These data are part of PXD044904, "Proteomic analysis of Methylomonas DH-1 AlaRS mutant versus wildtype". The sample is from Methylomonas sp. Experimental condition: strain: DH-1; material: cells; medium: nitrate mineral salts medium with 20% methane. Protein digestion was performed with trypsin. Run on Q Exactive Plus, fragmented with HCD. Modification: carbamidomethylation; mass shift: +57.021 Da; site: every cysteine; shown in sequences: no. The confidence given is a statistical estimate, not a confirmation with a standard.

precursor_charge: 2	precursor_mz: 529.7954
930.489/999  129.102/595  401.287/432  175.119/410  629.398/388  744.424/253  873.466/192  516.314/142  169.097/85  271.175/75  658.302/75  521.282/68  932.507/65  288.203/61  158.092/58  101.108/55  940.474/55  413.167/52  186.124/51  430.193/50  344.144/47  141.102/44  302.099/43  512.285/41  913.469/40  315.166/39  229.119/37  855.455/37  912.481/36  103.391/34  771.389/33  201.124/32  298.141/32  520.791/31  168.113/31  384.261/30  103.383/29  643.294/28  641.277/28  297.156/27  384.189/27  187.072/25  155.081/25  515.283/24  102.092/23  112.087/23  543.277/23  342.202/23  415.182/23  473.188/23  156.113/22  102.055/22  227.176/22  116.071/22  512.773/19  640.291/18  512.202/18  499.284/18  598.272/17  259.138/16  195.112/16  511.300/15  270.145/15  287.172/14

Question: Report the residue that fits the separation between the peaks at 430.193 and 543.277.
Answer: A difference of 113.084 is observed; it matches leucine or isoleucine (L/I), residue mass 113.084.

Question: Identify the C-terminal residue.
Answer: R, arginine.

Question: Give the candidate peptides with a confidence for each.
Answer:
#1 KGEDIDILR (0.99)

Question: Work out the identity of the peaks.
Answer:
y8+	930.489
y3+	401.287
y1+	175.119
y5+	629.398
y6+	744.424
y7+	873.466
y4+	516.314
b2-NH3+	169.097
y2-NH3+	271.175
b6+	658.302
parent-NH3++	521.282
y2+	288.203
y1-NH3+	158.092
a1+	101.108
b4-NH3+	413.167
b2+	186.124
b4+	430.193
internal-DID	344.144
internal-GED	302.099
y8-NH3+	913.469
b3+	315.166
internal-DI	229.119
y7-H2O+	855.455
y8-H2O+	912.481
b7+	771.389
internal-DI-CO	201.124
b3-NH3+	298.141
parent-H2O++	520.791
b2-H2O+	168.113
y3-NH3+	384.261
b6-NH3+	641.277
b3-H2O+	297.156
internal-GE	187.072
a5+	515.283
imm(R-NH3)	112.087
b5+	543.277
internal-IDI	342.202
internal-GEDI	415.182
internal-EDID	473.188
imm(E)	102.055
internal-IL	227.176
b6-H2O+	640.291
y4-NH3+	499.284
a3+	287.172

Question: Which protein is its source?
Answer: Small ribosomal subunit protein uS3 (rpsC, A0A177N201, Methylomonas koyamae), residues 80 to 88.

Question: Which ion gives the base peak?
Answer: The peak at m/z 930.489 is assigned to y8+, which represents the last 8 residues (GEDIDILR), charge 1+.

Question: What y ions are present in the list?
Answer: y1, y2, y3, y4, y5, y6, y7 and y8.